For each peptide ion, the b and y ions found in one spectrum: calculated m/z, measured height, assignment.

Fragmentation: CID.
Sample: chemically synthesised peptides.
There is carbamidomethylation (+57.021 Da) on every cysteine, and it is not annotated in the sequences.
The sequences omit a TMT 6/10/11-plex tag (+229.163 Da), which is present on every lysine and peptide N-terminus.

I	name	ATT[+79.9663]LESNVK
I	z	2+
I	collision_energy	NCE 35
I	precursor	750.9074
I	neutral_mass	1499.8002
#mass/charge, I(rel), annotation
301.207, 7.0, b1+
376.276, 24.0, y1+
402.255, 10.0, b2+
403.234, 2.0, y5++
475.344, 11.0, y2+
583.269, 4.0, b3+
589.387, 10.0, y3+
676.419, 43.0, y4+
696.353, 5.0, b4+
805.462, 28.0, y5+
825.396, 22.0, b5+
912.428, 1.0, b6+
918.546, 100.0, y6+
1026.471, 5.0, b7+
1099.560, 2.0, y7+
1125.539, 11.0, b8+
1200.607, 5.0, y8+

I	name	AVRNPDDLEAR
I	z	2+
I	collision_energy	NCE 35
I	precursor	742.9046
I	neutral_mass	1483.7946
#mass/charge, I(rel), annotation
246.156, 38.0, y2+
301.207, 2.0, b1+
359.672, 1.0, y6++
375.199, 2.0, y3+
400.276, 3.0, b2+
408.198, 1.0, y7++
441.753, 4.0, b6++
488.283, 95.0, y4+
499.267, 9.0, b7++
543.270, 1.0, y9++
555.809, 1.0, b8++
556.377, 8.0, b3+
592.805, 1.0, y10++
603.310, 65.0, y5+
620.330, 7.0, b9++
655.849, 10.0, b10++
670.420, 10.0, b4+
718.337, 2.0, y6+
815.389, 11.0, y7+
882.500, 71.0, b6+
929.432, 6.0, y8+
997.526, 100.0, b7+
1110.610, 2.0, b8+
1239.653, 44.0, b9+
1310.690, 8.0, b10+

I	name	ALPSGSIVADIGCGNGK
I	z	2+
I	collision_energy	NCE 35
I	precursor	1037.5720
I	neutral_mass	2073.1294
#mass/charge, I(rel), annotation
301.207, 11.0, b1+
376.276, 8.0, y1+
414.291, 63.0, b2+
433.297, 10.0, y2+
511.344, 1.0, b3+
525.266, 1.0, y8++
547.340, 6.0, y3+
598.376, 11.0, b4+
604.362, 19.0, y4+
655.398, 6.0, b5+
666.861, 1.0, y11++
742.430, 17.0, b6+
764.392, 9.0, y5+
782.404, 2.0, y14++
821.414, 48.0, y6+
855.514, 26.0, b7+
887.472, 6.0, y16++
934.498, 100.0, y7+
954.582, 28.0, b8+
1025.619, 12.0, b9+
1049.525, 14.0, y8+
1120.562, 28.0, y9+
1140.646, 69.0, b10+
1219.630, 19.0, y10+
1253.730, 9.0, b11+
1310.752, 5.0, b12+
1332.714, 8.0, y11+
1419.746, 3.0, y12+
1470.782, 2.0, b13+
1476.768, 3.0, y13+
1527.804, 2.0, b14+
1660.853, 17.0, y15+

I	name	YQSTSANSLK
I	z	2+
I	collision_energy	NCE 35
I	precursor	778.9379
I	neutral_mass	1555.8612
#mass/charge, I(rel), annotation
376.276, 33.0, y1+
381.240, 1.0, y5++
393.234, 23.0, b1+
424.756, 1.0, y6++
475.279, 1.0, y7++
489.360, 14.0, y2+
518.795, 1.0, y8++
521.292, 24.0, b2+
576.392, 24.0, y3+
608.324, 19.0, b3+
690.435, 24.0, y4+
709.372, 13.0, b4+
761.472, 100.0, y5+
796.404, 11.0, b5+
848.504, 30.0, y6+
867.441, 14.0, b6+
949.552, 21.0, y7+
981.484, 19.0, b7+
1036.584, 44.0, y8+
1068.516, 17.0, b8+
1164.642, 28.0, y9+
1181.600, 23.0, b9+

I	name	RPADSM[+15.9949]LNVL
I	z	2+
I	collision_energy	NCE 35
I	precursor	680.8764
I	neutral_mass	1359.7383
#mass/charge, I(rel), annotation
231.170, 1.0, y2+
345.213, 2.0, y3+
378.714, 1.0, b5++
386.271, 8.0, b1+
452.231, 3.0, b6++
458.297, 2.0, y4+
508.773, 3.0, b7++
554.361, 2.0, b3+
565.795, 35.0, b8++
605.333, 1.0, y5+
615.329, 100.0, b9++
669.388, 37.0, b4+
692.365, 2.0, y6+
756.420, 1.0, b5+
903.456, 2.0, b6+
975.482, 6.0, y9+
1016.540, 3.0, b7+
1130.583, 3.0, b8+

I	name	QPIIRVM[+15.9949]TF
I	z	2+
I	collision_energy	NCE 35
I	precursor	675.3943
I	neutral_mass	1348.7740
#mass/charge, I(rel), annotation
267.134, 4.0, y2+
358.229, 83.0, b1+
414.169, 2.0, y3+
419.279, 13.0, b5++
455.282, 52.0, b2+
468.813, 4.0, b6++
496.784, 2.0, y8++
513.238, 1.0, y4+
542.331, 24.0, b7++
568.366, 15.0, b3+
592.855, 25.0, b8++
669.339, 1.0, y5+
681.450, 9.0, b4+
782.423, 4.0, y6+
837.551, 2.0, b5+
895.507, 2.0, y7+
936.619, 1.0, b6+
992.560, 100.0, y8+
1083.655, 1.0, b7+